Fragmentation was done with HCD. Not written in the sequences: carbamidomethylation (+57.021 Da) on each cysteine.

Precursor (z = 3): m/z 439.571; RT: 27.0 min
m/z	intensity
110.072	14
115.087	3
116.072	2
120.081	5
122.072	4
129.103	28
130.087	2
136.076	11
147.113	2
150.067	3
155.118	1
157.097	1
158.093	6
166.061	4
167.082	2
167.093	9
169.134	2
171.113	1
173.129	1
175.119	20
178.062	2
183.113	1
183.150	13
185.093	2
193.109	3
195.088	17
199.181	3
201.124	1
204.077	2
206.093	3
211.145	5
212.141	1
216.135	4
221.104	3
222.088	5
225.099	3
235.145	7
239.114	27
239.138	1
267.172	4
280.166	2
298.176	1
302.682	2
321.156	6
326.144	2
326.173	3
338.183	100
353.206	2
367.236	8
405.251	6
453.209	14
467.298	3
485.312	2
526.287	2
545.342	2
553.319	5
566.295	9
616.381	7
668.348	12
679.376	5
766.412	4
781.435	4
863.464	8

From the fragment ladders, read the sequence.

A neutral mass of 1315.691 Da follows from the precursor at m/z 439.571 with charge 3+.

y ladder, read from the C-terminal end, beginning with water plus a proton (19.018):
y1 175.119: +156.101 = R
y2 338.183: +163.064 = Y
y3 453.209: +115.026 = D
y4 566.295: +113.086 = L/I
y5 679.376: +113.081 = L/I
y6 766.412: +87.036 = S
y7 863.464: +97.052 = P
Remainder from the last y ion to MH+: 453.23 = unidentified residues

From the N-terminus, the b series, with one proton (1.007) as its origin:
b2 239.114: +238.107 = a gap, perhaps H + T
b3 326.144: +87.030 = S

Between the cleavages of b 326.144 and y 863.464, by the precursor mass: 128.10 = K

These singly charged ions give only part of the sequence: <238.107>SKPSLLDYR. Read L as L or I.

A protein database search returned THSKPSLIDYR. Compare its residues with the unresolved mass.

238.107: TH, 238.107 by calculation
Total: 1315.688 Da calculated, 1315.691 Da from the precursor.

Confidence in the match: 99%
Explained peaks: {"110.07": "Imm-H", "136.08": "Imm-Y", "157.10": "int PS-CO", "158.09": "y1-NH3", "167.08": "int PS-H2O", "173.13": "int SL-CO", "175.12": "y1", "183.11": "int SL-H2O", "185.09": "int PS", "201.12": "int SL", "216.14": "int SK", "221.10": "b2-H2O", "225.10": "int HS", "239.11": "b2", "280.17": "int PSL-H2O", "298.18": "int PSL", "321.16": "y2-NH3", "326.14": "b3", "338.18": "y2", "453.21": "y3", "526.29": "int PSLID", "566.30": "y4", "679.38": "y5", "766.41": "y6", "863.46": "y7"}